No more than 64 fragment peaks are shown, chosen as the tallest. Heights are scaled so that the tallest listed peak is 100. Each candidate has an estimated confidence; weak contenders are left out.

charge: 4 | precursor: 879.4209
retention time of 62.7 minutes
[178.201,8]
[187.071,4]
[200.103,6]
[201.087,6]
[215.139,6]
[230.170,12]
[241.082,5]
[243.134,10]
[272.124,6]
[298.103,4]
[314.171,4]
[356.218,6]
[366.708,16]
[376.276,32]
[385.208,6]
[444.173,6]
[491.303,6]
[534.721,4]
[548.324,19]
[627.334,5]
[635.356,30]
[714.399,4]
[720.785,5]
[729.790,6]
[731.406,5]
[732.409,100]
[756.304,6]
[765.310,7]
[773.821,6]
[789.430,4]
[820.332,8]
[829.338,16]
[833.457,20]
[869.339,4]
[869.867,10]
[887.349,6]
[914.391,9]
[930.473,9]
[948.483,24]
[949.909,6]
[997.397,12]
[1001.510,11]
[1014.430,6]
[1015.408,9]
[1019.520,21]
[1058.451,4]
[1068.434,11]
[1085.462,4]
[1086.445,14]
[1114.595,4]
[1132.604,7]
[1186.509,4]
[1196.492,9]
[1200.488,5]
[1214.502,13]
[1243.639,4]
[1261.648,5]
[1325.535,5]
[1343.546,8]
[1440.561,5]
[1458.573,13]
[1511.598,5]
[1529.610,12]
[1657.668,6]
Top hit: EEGGENRDQAQEDAQVAAEILEIADTPSGDK[TMT6plex] (99%)
Modified residues: a TMT 6/10/11-plex tag on K31
Theoretical neutral mass: 3513.6546 Da
Mass error: -0.0 ppm
Matched intensity: 94%
Cleavages seen: 21 of 30
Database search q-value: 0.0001
Organism: Mus musculus
Order not fixed by the main ion series: E1-D8, V16-A17
Peak identities: 187.071 internal-EG, 200.103 internal-QA, 201.087 internal-AE, 215.139 internal-EI-CO, 230.170 whole tag, 241.082 b2-H2O+, 243.134 internal-EI, 272.124 internal-AAE, 298.103 b3-H2O+, 314.171 internal-AEI, 356.218 internal-EIL, 366.708 y5++, 376.276 y1+, 385.208 internal-AAEI, 444.173 internal-AQED, 491.303 y2+, 534.721 b10-H2O++, 548.324 y3+, 635.356 y4+, 714.399 y5-H2O+, 720.785 b13-H2O++, 729.790 b13++, 732.409 y5+, 756.304 b14-H2O++, 765.310 b14++, 820.332 b15-H2O++, 829.338 b15++, 833.457 y6+, 869.339 b8-H2O+, 869.867 b16-H2O++, 887.349 b8+, 914.391 b17++, 930.473 y7-H2O+, 948.483 y7+, 949.909 b18++, 997.397 b9-H2O+, 1001.510 y8-H2O+, 1014.430 b19++, 1015.408 b9+, 1019.520 y8+, 1058.451 a10+, 1068.434 b10-H2O+, 1086.445 b10+, 1114.595 y9-H2O+, 1132.604 y9+, 1186.509 a11+, 1196.492 b11-H2O+, 1214.502 b11+, 1243.639 y10-H2O+, 1261.648 y10+, 1325.535 b12-H2O+, 1343.546 b12+, 1440.561 b13-H2O+, 1458.573 b13+, 1511.598 b14-H2O+, 1529.610 b14+, 1657.668 b15+

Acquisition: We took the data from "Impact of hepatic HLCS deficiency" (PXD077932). The biological source of the sample is Mus musculus. Conditions of this sample: run type: fraction series; material: liver; genotype: Hlcs floxed; time: 24 h fasted; tmt mix: eGFP-injected control and iCre-injected Hlcs liver knockout; fraction: 2. The digestion used trypsin. The peptide ions were fragmented by HCD; the mass spectrometer was Orbitrap Fusion Lumos.